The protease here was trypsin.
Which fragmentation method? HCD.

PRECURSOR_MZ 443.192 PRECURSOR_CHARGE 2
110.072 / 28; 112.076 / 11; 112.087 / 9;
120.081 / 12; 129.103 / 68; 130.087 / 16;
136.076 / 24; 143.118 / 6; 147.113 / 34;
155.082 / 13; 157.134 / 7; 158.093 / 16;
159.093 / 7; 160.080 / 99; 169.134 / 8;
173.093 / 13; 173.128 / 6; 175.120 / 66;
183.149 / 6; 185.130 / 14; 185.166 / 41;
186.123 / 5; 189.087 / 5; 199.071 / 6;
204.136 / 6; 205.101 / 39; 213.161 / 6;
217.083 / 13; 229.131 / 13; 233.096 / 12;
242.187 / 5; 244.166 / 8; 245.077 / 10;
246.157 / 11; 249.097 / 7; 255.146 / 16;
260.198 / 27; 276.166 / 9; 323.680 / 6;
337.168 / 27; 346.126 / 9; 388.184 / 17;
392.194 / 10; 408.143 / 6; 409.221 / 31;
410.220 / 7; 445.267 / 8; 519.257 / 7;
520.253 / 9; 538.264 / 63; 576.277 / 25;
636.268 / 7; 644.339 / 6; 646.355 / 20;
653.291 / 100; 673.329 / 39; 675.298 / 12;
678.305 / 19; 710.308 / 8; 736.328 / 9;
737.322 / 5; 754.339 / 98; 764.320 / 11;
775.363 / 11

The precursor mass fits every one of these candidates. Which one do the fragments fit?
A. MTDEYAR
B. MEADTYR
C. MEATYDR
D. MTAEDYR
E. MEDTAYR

A (MTDEYAR). b and y ions that find a matching peak: 7 for A, 2 for B, 2 for C, 4 for D and 3 for E.

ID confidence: 99%
What each peak is: {"112.087": "R-NH3 immonium", "136.076": "Y immonium", "158.093": "y1-NH3", "175.120": "y1", "189.087": "int(TD-CO)", "199.071": "int(TD-H2O)", "205.101": "a2", "217.083": "int(TD)", "229.131": "y2-NH3", "233.096": "b2", "245.077": "int(DE)", "246.157": "y2", "346.126": "int(TDE)", "392.194": "y3-NH3", "408.143": "int(DEY)", "409.221": "y3", "520.253": "y4-H2O", "538.264": "y4", "636.268": "y5-NH3", "653.291": "y5", "736.328": "y6-H2O", "754.339": "y6"}